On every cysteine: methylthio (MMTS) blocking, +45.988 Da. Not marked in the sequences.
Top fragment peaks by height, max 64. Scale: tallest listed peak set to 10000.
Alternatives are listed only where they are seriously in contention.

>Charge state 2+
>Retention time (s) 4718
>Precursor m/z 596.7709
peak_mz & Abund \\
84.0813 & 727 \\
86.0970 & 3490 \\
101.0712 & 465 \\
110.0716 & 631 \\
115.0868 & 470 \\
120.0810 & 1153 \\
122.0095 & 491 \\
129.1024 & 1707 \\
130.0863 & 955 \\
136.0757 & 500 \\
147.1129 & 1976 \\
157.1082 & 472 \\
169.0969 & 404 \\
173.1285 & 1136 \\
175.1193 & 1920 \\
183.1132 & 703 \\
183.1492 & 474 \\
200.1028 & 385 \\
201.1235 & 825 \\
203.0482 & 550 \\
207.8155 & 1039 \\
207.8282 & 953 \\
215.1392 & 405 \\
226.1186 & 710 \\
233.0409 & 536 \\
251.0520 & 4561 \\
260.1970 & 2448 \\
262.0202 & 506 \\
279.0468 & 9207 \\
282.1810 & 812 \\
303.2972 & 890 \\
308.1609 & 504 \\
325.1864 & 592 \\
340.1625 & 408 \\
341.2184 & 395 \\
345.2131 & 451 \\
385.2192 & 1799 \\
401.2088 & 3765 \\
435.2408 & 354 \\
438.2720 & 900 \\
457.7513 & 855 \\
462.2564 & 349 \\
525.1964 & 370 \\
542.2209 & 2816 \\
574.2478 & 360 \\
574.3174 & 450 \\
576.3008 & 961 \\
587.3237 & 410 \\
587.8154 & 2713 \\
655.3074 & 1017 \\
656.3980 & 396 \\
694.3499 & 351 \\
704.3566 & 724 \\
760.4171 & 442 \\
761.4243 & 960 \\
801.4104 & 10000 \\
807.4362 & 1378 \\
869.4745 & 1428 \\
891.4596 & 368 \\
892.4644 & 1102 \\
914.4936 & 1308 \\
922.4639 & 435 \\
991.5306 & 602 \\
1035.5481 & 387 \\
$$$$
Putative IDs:
* CELPQNSDIK (near certain)
Calculated mass: 1191.5264 Da
Error: +0.7 ppm
Explained intensity: 61%
Backbone bonds with an ion: 7 of 9
Source protein: E3 SUMO-protein ligase RanBP2 (Ranbp2, Q9ERU9)
Precursor neutral mass: 1191.527 Da
Order taken from the database: C1-E2, S7-D8
Peak identities:
mz,ion
84.0813,Imm-K-NH3
86.0970,Imm-L/I
101.0712,Imm-Q
122.0095,a1+
129.1024,y1-H2O+
130.0863,y1-NH3+
147.1129,y1+
226.1186,internal-PQ
251.0520,a2+
260.1970,y2+
279.0468,b2+
340.1625,internal-PQN
401.2088,y7++
457.7513,y8++
462.2564,y4+
542.2209,internal-PQNSD
576.3008,y5+
655.3074,internal-PQNSDI
704.3566,y6+
801.4104,y7+
914.4936,y8+

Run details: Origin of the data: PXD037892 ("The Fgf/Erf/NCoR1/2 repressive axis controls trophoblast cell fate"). Sample organism: Mus musculus. Sample conditions: strain: TSGFP trophoblast stem cell line; material: trophoblast stem cells; genotype: Tbl1x-3xFlag overexpression; treatment: PD0325901; dose: 3 µM; extract: anti-FLAG co-immunoprecipitation of nuclear extract, on-bead digest; method: Q Exactive HF. The proteins had been digested by trypsin. Dissociation method: HCD.